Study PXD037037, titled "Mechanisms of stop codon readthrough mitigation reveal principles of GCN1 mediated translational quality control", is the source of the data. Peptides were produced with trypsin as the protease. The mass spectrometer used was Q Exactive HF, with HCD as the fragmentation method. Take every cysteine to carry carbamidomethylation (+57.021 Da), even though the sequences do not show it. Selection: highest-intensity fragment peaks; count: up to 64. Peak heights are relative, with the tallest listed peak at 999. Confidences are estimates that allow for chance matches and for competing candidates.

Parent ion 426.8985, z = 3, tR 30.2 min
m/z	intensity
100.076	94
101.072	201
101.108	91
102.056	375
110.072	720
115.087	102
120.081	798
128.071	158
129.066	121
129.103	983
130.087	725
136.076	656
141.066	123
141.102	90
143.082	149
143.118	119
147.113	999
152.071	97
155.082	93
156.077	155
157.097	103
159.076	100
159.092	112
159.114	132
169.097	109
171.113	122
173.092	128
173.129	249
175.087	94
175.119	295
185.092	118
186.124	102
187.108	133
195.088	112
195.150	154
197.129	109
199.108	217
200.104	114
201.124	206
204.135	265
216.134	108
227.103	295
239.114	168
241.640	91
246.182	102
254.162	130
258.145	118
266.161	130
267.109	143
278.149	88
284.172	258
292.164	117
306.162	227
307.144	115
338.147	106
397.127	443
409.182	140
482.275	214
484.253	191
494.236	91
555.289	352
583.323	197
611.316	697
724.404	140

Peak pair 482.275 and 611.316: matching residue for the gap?
gap=129.041; residue=glutamate (E); residue mass=129.043

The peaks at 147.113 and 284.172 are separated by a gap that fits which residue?
Here the gap is 137.059, a match for histidine (H) with its residue mass of 137.059.

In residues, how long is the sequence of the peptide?
Number of residues: 11.

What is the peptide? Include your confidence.
1. PRVEELAAEHK	0.99

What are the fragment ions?
147.113 y1 | 284.172 y2 | 484.253 y4 | 555.289 y5 | 278.149 y5++ | 254.162 b2 | 482.275 b4 | 241.640 b4++ | 611.316 b5 | 306.162 b5++ | 724.404 b6 | 129.103 y1-H2O | 130.087 y1-NH3 | 266.161 y2-H2O | 583.323 a5 | 338.147 internal AEH | 409.182 internal AAEH | 101.108 Imm-K | 102.056 Imm-E | 110.072 Imm-H

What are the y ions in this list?
y1, y2, y4 and y5.